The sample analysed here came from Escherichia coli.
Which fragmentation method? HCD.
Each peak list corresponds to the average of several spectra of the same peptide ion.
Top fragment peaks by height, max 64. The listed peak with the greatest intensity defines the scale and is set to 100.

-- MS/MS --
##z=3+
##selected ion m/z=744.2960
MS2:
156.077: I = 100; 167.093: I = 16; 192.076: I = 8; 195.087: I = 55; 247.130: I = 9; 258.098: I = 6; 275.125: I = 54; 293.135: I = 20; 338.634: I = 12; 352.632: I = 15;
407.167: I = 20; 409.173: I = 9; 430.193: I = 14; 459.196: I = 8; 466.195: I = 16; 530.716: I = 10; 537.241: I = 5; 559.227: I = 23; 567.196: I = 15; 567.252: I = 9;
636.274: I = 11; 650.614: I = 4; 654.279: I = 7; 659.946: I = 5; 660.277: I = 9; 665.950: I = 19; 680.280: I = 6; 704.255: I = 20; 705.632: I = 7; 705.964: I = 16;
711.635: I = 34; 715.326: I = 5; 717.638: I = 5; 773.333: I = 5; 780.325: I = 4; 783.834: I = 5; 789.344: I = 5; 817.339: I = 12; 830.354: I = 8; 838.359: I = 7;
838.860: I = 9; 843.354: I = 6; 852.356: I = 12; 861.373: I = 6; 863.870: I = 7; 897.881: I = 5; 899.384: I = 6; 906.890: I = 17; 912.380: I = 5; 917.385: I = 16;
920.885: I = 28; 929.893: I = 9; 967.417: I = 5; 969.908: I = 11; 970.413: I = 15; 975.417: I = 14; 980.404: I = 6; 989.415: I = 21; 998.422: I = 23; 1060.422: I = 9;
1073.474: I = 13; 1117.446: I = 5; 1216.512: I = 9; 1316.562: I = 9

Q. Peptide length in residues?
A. The peptide is 19 residues long.

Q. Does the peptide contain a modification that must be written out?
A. Yes. Present: carbamidomethylation on C5 and phosphorylation on H14.

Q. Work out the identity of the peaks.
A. {"y1": 156.077, "a2": 167.093, "b2": 195.087, "y2-H2O": 275.125, "y2": 293.135, "b6^2+": 352.632, "b4": 407.167, "b7^2+": 409.173, "y3": 430.193, "b8^2+": 466.195, "b9^2+": 530.716, "b10^2+": 559.227, "b5": 567.196, "y4": 567.252, "y5-H2O": 636.274, "y5": 654.279, "b6": 704.255, "precursor-H3PO4^3+": 711.635, "a7": 789.344, "b7": 817.339, "b9": 1060.422, "b10": 1117.446, "b11": 1216.512}

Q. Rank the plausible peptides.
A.
#1 HGPDC[+57.0215]HLNEGVSGH[+79.9663]SHHHH [0.99]